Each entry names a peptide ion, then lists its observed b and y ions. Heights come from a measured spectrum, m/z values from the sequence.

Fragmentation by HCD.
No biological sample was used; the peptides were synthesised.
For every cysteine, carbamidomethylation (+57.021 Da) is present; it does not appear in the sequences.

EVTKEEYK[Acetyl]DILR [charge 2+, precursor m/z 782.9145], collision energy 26
175.119	110	y1
229.118	110	b2
288.203	60	y2
330.166	50	b3
401.287	200	y3
458.261	60	b4
516.314	110	y4
587.304	120	b5
618.335	400	y9^2
668.859	999	y10^2
686.420	140	y5
716.346	90	b6
718.393	180	y11^2
849.483	270	y6
879.409	40	b7
978.525	450	y7
1049.515	30	b8
1107.568	809	y8
1164.542	90	b9
1235.663	150	y9
1277.626	40	b10
1336.711	170	y10
1390.710	40	b11

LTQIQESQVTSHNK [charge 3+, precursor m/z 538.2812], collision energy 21
215.139	420	b2
261.156	20	y2
293.651	20	y5^2
343.198	90	b3
398.215	10	y3
407.214	10	y7^2
450.730	40	y8^2
456.282	40	b4
485.247	30	y4
515.252	80	y9^2
579.281	260	y10^2
584.340	20	b5
586.294	90	y5
635.823	410	y11^2
685.363	50	y6
699.852	999	y12^2
713.383	10	b6
750.376	410	y13^2
813.421	10	y7
928.473	20	b8

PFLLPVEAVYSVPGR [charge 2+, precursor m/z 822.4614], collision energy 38
175.119	30	y1
245.128	689	b2
329.193	100	y3
358.213	579	b3
428.262	20	y4
471.297	40	b4
515.294	30	y5
678.357	70	y6
777.425	50	y7
848.462	110	y8
977.505	80	y9
1076.573	60	y10
1173.626	999	y11
1286.710	110	y12
1399.794	70	y13

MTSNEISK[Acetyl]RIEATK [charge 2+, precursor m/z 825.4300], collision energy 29
147.113	440	y1
233.095	390	b2
248.160	500	y2
319.198	609	y3
448.240	130	y4
563.213	420	b5
608.848	80	y10^2
665.870	270	y11^2
666.335	100	b11^2
676.297	90	b6
701.853	90	b12^2
709.386	939	y12^2
717.425	370	y6
759.910	639	y13^2
887.531	100	y7
974.563	999	y8
1087.647	519	y9
1089.536	80	b9
1202.620	120	b10
1216.690	270	y10
1330.733	110	y11
1331.662	589	b11
1402.699	380	b12
1417.765	300	y12
1503.747	320	b13

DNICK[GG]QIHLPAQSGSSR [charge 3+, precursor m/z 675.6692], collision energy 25
175.119	40	y1
230.077	490	b2
343.161	120	b3
395.196	240	y8^2
451.738	50	y9^2
493.237	40	y5
520.268	150	y10^2
562.269	170	b8^2
576.810	50	y11^2
618.811	250	b9^2
621.295	70	y6
640.839	140	y12^2
667.338	70	b10^2
692.332	60	y7
761.908	290	y13^2
789.385	999	y8
841.923	949	y14^2
898.465	300	y15^2
902.469	140	y9
986.472	40	b7
1039.528	50	y10
1123.531	60	b8
1236.615	60	b9

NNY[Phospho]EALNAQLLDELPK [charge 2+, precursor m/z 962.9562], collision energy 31
147.113	100	y1
229.093	599	b2
244.166	999	y2
357.250	170	y3
472.123	649	b3
486.292	250	y4
601.165	430	b4
601.319	320	y5
672.203	440	b5
714.403	420	y6
785.287	180	b6
827.487	370	y7
955.546	430	y8
970.367	80	b8
1026.583	549	y9
1140.626	919	y10
1253.710	559	y11
1324.747	470	y12
1453.790	360	y13

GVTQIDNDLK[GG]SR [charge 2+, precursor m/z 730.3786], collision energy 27
157.097	110	b2
175.119	50	y1
258.145	90	b3
262.151	180	y2
386.203	140	b4
499.287	90	b5
504.289	140	y3
537.781	30	y8^2
601.810	90	y9^2
614.314	30	b6
617.373	130	y4
643.323	60	b11^2
652.334	400	y10^2
701.868	30	y11^2
732.400	110	y5
843.384	20	b8
846.443	240	y6
956.468	20	b9
961.470	999	y7
1074.554	609	y8
1198.606	40	b10
1202.612	120	y9
1285.638	10	b11
1303.660	60	y10

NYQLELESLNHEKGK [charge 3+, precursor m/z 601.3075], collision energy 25
204.134	20	y2
278.114	210	b2
406.172	140	b3
456.749	20	y8^2
519.256	30	b4
521.270	60	y9^2
577.812	110	y10^2
642.333	300	y11^2
698.875	789	y12^2
712.374	20	y6
762.904	999	y13^2
844.436	80	y14^2
912.490	30	y8
1041.532	20	y9

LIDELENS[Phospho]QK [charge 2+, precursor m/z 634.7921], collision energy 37
147.113	360	y1
227.175	999	b2
275.171	440	y2
342.202	609	b3
442.170	130	y3
471.245	230	b4
556.213	250	y4
798.339	470	y6
1042.409	669	y8
1155.493	180	y9